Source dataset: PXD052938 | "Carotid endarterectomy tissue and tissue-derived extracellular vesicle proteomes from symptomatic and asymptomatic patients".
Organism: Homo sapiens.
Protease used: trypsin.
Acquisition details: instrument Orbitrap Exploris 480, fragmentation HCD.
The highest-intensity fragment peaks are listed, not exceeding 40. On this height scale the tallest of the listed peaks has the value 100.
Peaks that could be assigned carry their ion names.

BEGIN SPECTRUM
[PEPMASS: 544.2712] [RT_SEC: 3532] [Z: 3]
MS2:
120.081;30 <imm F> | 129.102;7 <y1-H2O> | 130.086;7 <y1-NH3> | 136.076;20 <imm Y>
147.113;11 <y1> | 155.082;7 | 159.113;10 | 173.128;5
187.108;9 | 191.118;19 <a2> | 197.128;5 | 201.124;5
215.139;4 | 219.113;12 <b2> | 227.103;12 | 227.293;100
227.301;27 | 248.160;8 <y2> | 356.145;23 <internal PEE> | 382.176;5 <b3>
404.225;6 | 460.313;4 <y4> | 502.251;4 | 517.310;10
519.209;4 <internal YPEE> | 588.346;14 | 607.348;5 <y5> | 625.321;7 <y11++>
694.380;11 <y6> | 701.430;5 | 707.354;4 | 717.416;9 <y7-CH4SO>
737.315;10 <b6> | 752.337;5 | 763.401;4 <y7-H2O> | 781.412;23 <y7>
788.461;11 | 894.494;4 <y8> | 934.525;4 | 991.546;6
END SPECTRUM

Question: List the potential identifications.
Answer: AFYPEEISSM(ox)VLTK
Certainty: 99%

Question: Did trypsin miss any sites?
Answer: There are none.

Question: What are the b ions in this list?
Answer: b2, b3 and b6.

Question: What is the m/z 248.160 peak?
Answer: The m/z 248.160 peak is y2, meaning the last 2 residues (TK), charge 1+.

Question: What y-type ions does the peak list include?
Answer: y1, y2, y4, y5, y6, y7, y8 and y11.